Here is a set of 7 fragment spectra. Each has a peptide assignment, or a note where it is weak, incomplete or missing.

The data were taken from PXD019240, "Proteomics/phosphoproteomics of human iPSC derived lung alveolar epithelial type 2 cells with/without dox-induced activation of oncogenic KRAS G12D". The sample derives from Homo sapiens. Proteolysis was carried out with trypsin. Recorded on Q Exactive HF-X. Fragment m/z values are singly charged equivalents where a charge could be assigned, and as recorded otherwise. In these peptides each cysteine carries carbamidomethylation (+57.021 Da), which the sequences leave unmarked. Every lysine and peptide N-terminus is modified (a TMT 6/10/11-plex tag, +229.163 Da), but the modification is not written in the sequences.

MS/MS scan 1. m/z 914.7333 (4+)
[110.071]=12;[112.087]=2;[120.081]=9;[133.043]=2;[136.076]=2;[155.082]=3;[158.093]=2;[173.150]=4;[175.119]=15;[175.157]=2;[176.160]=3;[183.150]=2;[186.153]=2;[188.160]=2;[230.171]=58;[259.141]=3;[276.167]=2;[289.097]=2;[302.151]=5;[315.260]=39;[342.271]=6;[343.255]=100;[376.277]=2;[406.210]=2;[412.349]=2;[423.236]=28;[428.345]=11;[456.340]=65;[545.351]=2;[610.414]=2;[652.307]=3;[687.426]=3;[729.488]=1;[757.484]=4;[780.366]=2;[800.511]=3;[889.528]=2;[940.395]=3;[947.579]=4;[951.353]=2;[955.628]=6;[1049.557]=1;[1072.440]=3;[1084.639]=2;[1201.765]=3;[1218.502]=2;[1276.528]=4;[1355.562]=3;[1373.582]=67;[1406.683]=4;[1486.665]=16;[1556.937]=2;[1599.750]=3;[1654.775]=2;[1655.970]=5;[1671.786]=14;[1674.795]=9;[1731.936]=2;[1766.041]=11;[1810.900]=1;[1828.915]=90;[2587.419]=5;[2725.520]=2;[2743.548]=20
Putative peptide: IGTVSIFHM(+15.99)SDSYSETPLEDFVPQKVVR
Posterior probability: 90%
Formula: C159[13C]8H261N37[15N]2O50S | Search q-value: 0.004 | Protein match: Protein RRP5 homolog (PDCD11, Q14690) | Residues: 1255-1282 | Taxon: Homo sapiens | Neutral mass: 3654.904 Da
Explained peaks:
[110.071]=12 immonium H;[112.087]=2 immonium R-17;[120.081]=9 immonium F;[133.043]=2 none;[136.076]=2 immonium Y;[155.082]=3 none;[158.093]=2 y1-17;[173.150]=4 none;[175.119]=15 y1;[175.157]=2 none;[176.160]=3 none;[183.150]=2 none;[186.153]=2 none;[188.160]=2 none;[230.171]=58 intact tag;[259.141]=3 none;[276.167]=2 none;[289.097]=2 none;[302.151]=5 none;[315.260]=39 a1;[342.271]=6 none;[343.255]=100 b1;[376.277]=2 none;[406.210]=2 none;[412.349]=2 none;[423.236]=28 none;[428.345]=11 none;[456.340]=65 none;[545.351]=2 none;[610.414]=2 none;[652.307]=3 none;[687.426]=3 b5;[729.488]=1 none;[757.484]=4 none;[780.366]=2 none;[800.511]=3 b6;[889.528]=2 none;[940.395]=3 none;[947.579]=4 b7;[951.353]=2 none;[955.628]=6 y6;[1049.557]=1 none;[1072.440]=3 none;[1084.639]=2 b8;[1201.765]=3 y8;[1218.502]=2 none;[1276.528]=4 none;[1355.562]=3 none;[1373.582]=67 none;[1406.683]=4 none;[1486.665]=16 none;[1556.937]=2 none;[1599.750]=3 none;[1654.775]=2 none;[1655.970]=5 y12;[1671.786]=14 none;[1674.795]=9 none;[1731.936]=2 none;[1766.041]=11 none;[1810.900]=1 none;[1828.915]=90 none;[2587.419]=5 none;[2725.520]=2 none;[2743.548]=20 none

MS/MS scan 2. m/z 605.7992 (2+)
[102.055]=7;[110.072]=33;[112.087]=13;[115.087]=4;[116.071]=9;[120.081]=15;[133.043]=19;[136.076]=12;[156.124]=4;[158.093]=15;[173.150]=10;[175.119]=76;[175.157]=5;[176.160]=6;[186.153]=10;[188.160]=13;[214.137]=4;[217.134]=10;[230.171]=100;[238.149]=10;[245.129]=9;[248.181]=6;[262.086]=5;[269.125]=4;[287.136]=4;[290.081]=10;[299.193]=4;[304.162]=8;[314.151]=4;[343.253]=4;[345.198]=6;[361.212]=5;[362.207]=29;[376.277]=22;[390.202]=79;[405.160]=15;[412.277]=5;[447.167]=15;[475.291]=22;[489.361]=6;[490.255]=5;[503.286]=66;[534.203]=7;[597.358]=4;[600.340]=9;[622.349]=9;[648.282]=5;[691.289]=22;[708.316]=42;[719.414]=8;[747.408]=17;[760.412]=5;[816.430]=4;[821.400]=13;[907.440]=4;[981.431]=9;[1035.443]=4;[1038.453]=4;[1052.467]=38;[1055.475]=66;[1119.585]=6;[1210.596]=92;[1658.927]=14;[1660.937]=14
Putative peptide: CIPFCER
Posterior probability: 99%
Formula: C49[13C]4H84N13[15N]O14S2 | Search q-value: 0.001 | Protein match: Disintegrin and metalloproteinase domain-containing protein 17 (ADAM17, P78536) | Residues: 578-584 | Taxon: Homo sapiens | Neutral mass: 1209.584 Da
Explained peaks:
[102.055]=7 immonium E;[110.072]=33 none;[112.087]=13 immonium R-17;[115.087]=4 none;[116.071]=9 none;[120.081]=15 immonium F;[133.043]=19 immonium C(cam);[136.076]=12 none;[156.124]=4 none;[158.093]=15 y1-17;[173.150]=10 none;[175.119]=76 y1;[175.157]=5 none;[176.160]=6 none;[186.153]=10 none;[188.160]=13 none;[214.137]=4 none;[217.134]=10 none;[230.171]=100 intact tag;[238.149]=10 none;[245.129]=9 none;[248.181]=6 none;[262.086]=5 none;[269.125]=4 none;[287.136]=4 y2-17;[290.081]=10 none;[299.193]=4 none;[304.162]=8 y2;[314.151]=4 none;[343.253]=4 none;[345.198]=6 none;[361.212]=5 none;[362.207]=29 a1;[376.277]=22 none;[390.202]=79 b1;[405.160]=15 int(PFC);[412.277]=5 none;[447.167]=15 y3-17;[475.291]=22 a2;[489.361]=6 none;[490.255]=5 none;[503.286]=66 b2;[534.203]=7 int(PFCE);[597.358]=4 none;[600.340]=9 b3;[622.349]=9 none;[648.282]=5 none;[691.289]=22 y5-17;[708.316]=42 y5;[719.414]=8 a4;[747.408]=17 b4;[760.412]=5 none;[816.430]=4 none;[821.400]=13 y6;[907.440]=4 b5;[981.431]=9 none;[1035.443]=4 none;[1038.453]=4 none;[1052.467]=38 none;[1055.475]=66 none;[1119.585]=6 none;[1210.596]=92 parent;[1658.927]=14 none;[1660.937]=14 none

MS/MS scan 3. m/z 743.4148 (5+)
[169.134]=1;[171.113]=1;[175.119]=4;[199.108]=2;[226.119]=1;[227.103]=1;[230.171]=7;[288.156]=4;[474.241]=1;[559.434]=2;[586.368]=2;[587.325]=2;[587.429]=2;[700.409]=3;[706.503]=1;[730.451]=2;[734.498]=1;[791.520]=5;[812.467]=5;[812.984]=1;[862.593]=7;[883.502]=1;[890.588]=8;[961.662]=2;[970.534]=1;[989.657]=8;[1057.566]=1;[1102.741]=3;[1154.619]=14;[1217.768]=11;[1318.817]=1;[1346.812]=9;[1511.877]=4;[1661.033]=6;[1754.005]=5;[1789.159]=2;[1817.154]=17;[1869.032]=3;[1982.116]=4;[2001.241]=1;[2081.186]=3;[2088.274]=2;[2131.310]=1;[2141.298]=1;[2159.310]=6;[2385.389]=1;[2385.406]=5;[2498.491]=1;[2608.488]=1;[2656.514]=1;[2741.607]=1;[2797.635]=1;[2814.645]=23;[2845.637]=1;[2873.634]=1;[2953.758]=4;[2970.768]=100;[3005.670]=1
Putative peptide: DEILPTTPISEQKGGKPEPPAMPQPVPTA
Posterior probability: 60%
Neutral mass: 3712.038 Da
Explained peaks:
[169.134]=1 none;[171.113]=1 none;[175.119]=4 none;[199.108]=2 none;[226.119]=1 none;[227.103]=1 none;[230.171]=7 intact tag;[288.156]=4 y3;[474.241]=1 b2;[559.434]=2 none;[586.368]=2 none;[587.325]=2 b3;[587.429]=2 none;[700.409]=3 b4;[706.503]=1 none;[730.451]=2 none;[734.498]=1 none;[791.520]=5 none;[812.467]=5 none;[812.984]=1 none;[862.593]=7 none;[883.502]=1 none;[890.588]=8 none;[961.662]=2 none;[970.534]=1 none;[989.657]=8 none;[1057.566]=1 none;[1102.741]=3 none;[1154.619]=14 none;[1217.768]=11 none;[1318.817]=1 none;[1346.812]=9 none;[1511.877]=4 none;[1661.033]=6 none;[1754.005]=5 none;[1789.159]=2 none;[1817.154]=17 none;[1869.032]=3 none;[1982.116]=4 none;[2001.241]=1 none;[2081.186]=3 none;[2088.274]=2 none;[2131.310]=1 none;[2141.298]=1 none;[2159.310]=6 none;[2385.389]=1 none;[2385.406]=5 none;[2498.491]=1 none;[2608.488]=1 b18;[2656.514]=1 none;[2741.607]=1 none;[2797.635]=1 none;[2814.645]=23 none;[2845.637]=1 a21;[2873.634]=1 b21;[2953.758]=4 none;[2970.768]=100 none;[3005.670]=1 none

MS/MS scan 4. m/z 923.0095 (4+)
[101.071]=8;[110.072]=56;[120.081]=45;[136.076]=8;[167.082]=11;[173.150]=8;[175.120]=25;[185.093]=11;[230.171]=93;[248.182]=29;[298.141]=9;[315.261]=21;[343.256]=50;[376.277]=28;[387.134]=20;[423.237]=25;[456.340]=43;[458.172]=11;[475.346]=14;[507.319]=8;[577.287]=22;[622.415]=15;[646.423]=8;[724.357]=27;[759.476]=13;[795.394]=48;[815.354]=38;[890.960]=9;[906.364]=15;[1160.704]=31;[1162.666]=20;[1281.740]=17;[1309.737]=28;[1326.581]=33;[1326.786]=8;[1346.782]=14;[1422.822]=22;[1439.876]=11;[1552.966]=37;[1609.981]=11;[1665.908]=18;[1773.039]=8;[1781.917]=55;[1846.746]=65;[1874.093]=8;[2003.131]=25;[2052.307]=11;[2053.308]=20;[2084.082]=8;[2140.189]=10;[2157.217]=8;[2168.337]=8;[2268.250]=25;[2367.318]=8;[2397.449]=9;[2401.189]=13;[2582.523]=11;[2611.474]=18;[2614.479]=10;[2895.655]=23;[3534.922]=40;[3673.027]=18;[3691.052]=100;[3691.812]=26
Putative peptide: SMEFAPSEGAGTQDAAKPLEVLLLEKNR
Posterior probability: 90%
Formula: C154[13C]12H273N38[15N]3O50S | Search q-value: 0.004 | Protein match: Homeobox protein cut-like 1 (CUX1, P39880) | Residues: 363-390 | Taxon: Homo sapiens | Neutral mass: 3688.009 Da
Explained peaks:
[101.071]=8 immonium Q;[110.072]=56 none;[120.081]=45 immonium F;[136.076]=8 none;[167.082]=11 none;[173.150]=8 none;[175.120]=25 y1;[185.093]=11 none;[230.171]=93 intact tag;[248.182]=29 none;[298.141]=9 none;[315.261]=21 none;[343.256]=50 none;[376.277]=28 none;[387.134]=20 none;[423.237]=25 none;[456.340]=43 none;[458.172]=11 none;[475.346]=14 none;[507.319]=8 none;[577.287]=22 b3;[622.415]=15 none;[646.423]=8 y3;[724.357]=27 b4;[759.476]=13 none;[795.394]=48 b5;[815.354]=38 none;[890.960]=9 none;[906.364]=15 none;[1160.704]=31 none;[1162.666]=20 none;[1281.740]=17 none;[1309.737]=28 none;[1326.581]=33 none;[1326.786]=8 none;[1346.782]=14 y21-18^2;[1422.822]=22 none;[1439.876]=11 none;[1552.966]=37 y11;[1609.981]=11 none;[1665.908]=18 none;[1773.039]=8 none;[1781.917]=55 none;[1846.746]=65 none;[1874.093]=8 none;[2003.131]=25 none;[2052.307]=11 y14;[2053.308]=20 y14 13C;[2084.082]=8 none;[2140.189]=10 none;[2157.217]=8 none;[2168.337]=8 none;[2268.250]=25 none;[2367.318]=8 none;[2397.449]=9 none;[2401.189]=13 none;[2582.523]=11 none;[2611.474]=18 none;[2614.479]=10 none;[2895.655]=23 none;[3534.922]=40 none;[3673.027]=18 none;[3691.052]=100 none;[3691.812]=26 none

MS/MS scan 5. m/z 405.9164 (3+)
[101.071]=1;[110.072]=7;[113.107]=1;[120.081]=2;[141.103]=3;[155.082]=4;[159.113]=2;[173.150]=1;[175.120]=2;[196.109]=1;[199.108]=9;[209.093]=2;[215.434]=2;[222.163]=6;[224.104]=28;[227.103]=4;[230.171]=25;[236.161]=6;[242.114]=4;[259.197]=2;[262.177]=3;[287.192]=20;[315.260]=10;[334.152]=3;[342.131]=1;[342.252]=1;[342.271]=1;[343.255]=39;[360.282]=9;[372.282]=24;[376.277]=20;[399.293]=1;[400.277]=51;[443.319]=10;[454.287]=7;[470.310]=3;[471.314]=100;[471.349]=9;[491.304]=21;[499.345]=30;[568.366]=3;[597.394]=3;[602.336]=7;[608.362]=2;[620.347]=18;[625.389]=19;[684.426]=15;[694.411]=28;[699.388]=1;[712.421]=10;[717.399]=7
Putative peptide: GLVPEDK
Posterior probability: 98%
Formula: C49[13C]8H96N10[15N]2O16 | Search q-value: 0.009 | Protein match: Ubiquitin domain-containing protein UBFD1 (UBFD1, O14562) | Residues: 131-137 | Taxon: Homo sapiens | Neutral mass: 1214.727 Da
Explained peaks:
[101.071]=1 none;[110.072]=7 none;[113.107]=1 none;[120.081]=2 none;[141.103]=3 none;[155.082]=4 none;[159.113]=2 none;[173.150]=1 none;[175.120]=2 none;[196.109]=1 none;[199.108]=9 none;[209.093]=2 none;[215.434]=2 none;[222.163]=6 none;[224.104]=28 none;[227.103]=4 none;[230.171]=25 intact tag;[236.161]=6 none;[242.114]=4 none;[259.197]=2 a1;[262.177]=3 none;[287.192]=20 b1;[315.260]=10 none;[334.152]=3 none;[342.131]=1 int(PED);[342.252]=1 none;[342.271]=1 none;[343.255]=39 none;[360.282]=9 none;[372.282]=24 a2;[376.277]=20 y1;[399.293]=1 none;[400.277]=51 b2;[443.319]=10 none;[454.287]=7 none;[470.310]=3 none;[471.314]=100 none;[471.349]=9 a3;[491.304]=21 y2;[499.345]=30 b3;[568.366]=3 none;[597.394]=3 none;[602.336]=7 y3-18;[608.362]=2 none;[620.347]=18 y3;[625.389]=19 none;[684.426]=15 none;[694.411]=28 none;[699.388]=1 y4-18;[712.421]=10 none;[717.399]=7 y4

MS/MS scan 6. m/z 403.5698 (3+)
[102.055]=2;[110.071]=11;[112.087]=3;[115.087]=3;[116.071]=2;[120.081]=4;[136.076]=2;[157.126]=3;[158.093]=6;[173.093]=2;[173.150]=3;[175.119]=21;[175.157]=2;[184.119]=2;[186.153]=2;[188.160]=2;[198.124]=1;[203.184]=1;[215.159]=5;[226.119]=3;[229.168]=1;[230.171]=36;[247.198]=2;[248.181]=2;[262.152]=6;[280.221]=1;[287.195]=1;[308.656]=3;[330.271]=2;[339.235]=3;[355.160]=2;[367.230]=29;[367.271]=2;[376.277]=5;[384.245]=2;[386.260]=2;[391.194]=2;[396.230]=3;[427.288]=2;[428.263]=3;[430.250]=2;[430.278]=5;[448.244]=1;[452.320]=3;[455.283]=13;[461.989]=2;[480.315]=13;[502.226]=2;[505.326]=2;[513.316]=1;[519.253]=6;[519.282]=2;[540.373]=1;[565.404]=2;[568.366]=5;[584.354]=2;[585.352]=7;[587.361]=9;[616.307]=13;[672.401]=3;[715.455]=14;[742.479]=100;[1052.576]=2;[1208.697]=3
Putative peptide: HLIPQESR
Posterior probability: 99%
Formula: C50[13C]4H90N15[15N]O15 | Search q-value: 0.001 | Protein match: BCL-6 corepressor (BCOR, Q6W2J9) | Residues: 1367-1374 | Taxon: Homo sapiens | Neutral mass: 1207.688 Da
Explained peaks:
[102.055]=2 immonium E;[110.071]=11 immonium H;[112.087]=3 immonium R-17;[115.087]=3 none;[116.071]=2 none;[120.081]=4 none;[136.076]=2 none;[157.126]=3 none;[158.093]=6 y1-17;[173.093]=2 none;[173.150]=3 none;[175.119]=21 y1;[175.157]=2 none;[184.119]=2 b1^2;[186.153]=2 none;[188.160]=2 none;[198.124]=1 none;[203.184]=1 none;[215.159]=5 none;[226.119]=3 none;[229.168]=1 none;[230.171]=36 intact tag;[247.198]=2 none;[248.181]=2 none;[262.152]=6 y2;[280.221]=1 none;[287.195]=1 none;[308.656]=3 y5^2;[330.271]=2 none;[339.235]=3 a1;[355.160]=2 int(PQE);[367.230]=29 b1;[367.271]=2 none;[376.277]=5 none;[384.245]=2 none;[386.260]=2 none;[391.194]=2 y3;[396.230]=3 none;[427.288]=2 none;[428.263]=3 none;[430.250]=2 none;[430.278]=5 none;[448.244]=1 none;[452.320]=3 a2;[455.283]=13 none;[461.989]=2 none;[480.315]=13 b2;[502.226]=2 y4-17;[505.326]=2 none;[513.316]=1 none;[519.253]=6 y4;[519.282]=2 none;[540.373]=1 none;[565.404]=2 a3;[568.366]=5 none;[584.354]=2 none;[585.352]=7 none;[587.361]=9 none;[616.307]=13 y5;[672.401]=3 none;[715.455]=14 none;[742.479]=100 none;[1052.576]=2 none;[1208.697]=3 parent

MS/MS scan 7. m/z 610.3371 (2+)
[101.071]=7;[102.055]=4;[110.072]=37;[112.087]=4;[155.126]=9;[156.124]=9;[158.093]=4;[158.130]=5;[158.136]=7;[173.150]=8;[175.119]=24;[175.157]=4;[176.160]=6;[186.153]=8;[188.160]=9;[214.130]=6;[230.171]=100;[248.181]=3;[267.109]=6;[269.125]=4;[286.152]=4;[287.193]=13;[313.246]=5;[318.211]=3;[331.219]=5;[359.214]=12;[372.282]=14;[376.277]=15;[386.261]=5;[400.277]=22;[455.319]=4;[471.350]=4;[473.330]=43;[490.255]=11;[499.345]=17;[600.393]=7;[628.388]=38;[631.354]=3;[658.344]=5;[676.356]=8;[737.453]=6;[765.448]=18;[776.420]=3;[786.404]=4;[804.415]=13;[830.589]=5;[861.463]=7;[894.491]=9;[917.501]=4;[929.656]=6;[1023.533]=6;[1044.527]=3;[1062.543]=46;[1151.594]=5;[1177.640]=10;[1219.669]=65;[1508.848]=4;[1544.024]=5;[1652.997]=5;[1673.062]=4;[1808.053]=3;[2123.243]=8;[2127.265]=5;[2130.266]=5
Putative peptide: EMVSQLQR
Posterior probability: 90%
Formula: C48[13C]4H91N14[15N]O16S | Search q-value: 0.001 | Protein match: Stanniocalcin-2 (STC2, O76061) | Residues: 130-137 | Taxon: Homo sapiens | Neutral mass: 1218.660 Da
Explained peaks:
[101.071]=7 immonium Q;[102.055]=4 immonium E;[110.072]=37 none;[112.087]=4 immonium R-17;[155.126]=9 none;[156.124]=9 none;[158.093]=4 y1-17;[158.130]=5 none;[158.136]=7 none;[173.150]=8 none;[175.119]=24 y1;[175.157]=4 none;[176.160]=6 none;[186.153]=8 none;[188.160]=9 none;[214.130]=6 none;[230.171]=100 intact tag;[248.181]=3 none;[267.109]=6 none;[269.125]=4 none;[286.152]=4 y2-17;[287.193]=13 none;[313.246]=5 none;[318.211]=3 none;[331.219]=5 a1;[359.214]=12 b1;[372.282]=14 none;[376.277]=15 none;[386.261]=5 none;[400.277]=22 none;[455.319]=4 none;[471.350]=4 none;[473.330]=43 none;[490.255]=11 b2;[499.345]=17 none;[600.393]=7 none;[628.388]=38 none;[631.354]=3 y5;[658.344]=5 b4-18;[676.356]=8 b4;[737.453]=6 none;[765.448]=18 none;[776.420]=3 a5;[786.404]=4 b5-18;[804.415]=13 b5;[830.589]=5 none;[861.463]=7 y7;[894.491]=9 none;[917.501]=4 b6;[929.656]=6 none;[1023.533]=6 none;[1044.527]=3 none;[1062.543]=46 none;[1151.594]=5 none;[1177.640]=10 none;[1219.669]=65 parent;[1508.848]=4 none;[1544.024]=5 none;[1652.997]=5 none;[1673.062]=4 none;[1808.053]=3 none;[2123.243]=8 none;[2127.265]=5 none;[2130.266]=5 none